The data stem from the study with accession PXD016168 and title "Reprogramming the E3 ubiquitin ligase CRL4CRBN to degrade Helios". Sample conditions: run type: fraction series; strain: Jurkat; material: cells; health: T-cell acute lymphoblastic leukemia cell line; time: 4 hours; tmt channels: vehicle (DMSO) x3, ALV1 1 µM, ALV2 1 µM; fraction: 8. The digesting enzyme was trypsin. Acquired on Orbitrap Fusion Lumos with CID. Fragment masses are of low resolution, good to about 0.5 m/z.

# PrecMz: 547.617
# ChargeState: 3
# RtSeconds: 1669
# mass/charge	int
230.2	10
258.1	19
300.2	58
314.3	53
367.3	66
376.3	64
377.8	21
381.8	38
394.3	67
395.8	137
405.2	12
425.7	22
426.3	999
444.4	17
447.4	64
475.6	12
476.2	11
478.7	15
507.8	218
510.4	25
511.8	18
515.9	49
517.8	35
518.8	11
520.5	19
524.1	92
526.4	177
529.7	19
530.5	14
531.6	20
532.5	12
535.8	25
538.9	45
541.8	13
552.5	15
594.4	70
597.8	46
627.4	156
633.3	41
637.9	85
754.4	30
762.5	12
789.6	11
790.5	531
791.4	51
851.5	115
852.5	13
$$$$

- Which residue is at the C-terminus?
  Lysine, i.e. K.

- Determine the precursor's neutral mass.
  In daltons, 1639.829, from (m/z − 1.00728) × 3.

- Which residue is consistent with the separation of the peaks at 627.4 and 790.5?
  The gap equals 163.1 and corresponds to tyrosine (Y), which has a residue mass of 163.1.

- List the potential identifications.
  #1 [TMT6plex]-HPYYPC[Carbamidomethyl]M[Oxidation]AK[TMT6plex] [0.99]

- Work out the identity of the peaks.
  y1 376.3; y2 447.4; y3 594.4; y4 754.4; y4++ 377.8; y5 851.5; y5++ 426.3; y6++ 507.8; y8++ 637.9; b1 367.3; b3 627.4; b3++ 314.3; b4 790.5; b4++ 395.8; b6++ 524.1; b7++ 597.8; b8++ 633.3; b4 13C 791.4; y5 13C 852.5

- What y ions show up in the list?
  y1, y2, y3, y4, y5, y6 and y8.

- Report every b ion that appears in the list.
  b1, b3, b4, b6, b7 and b8.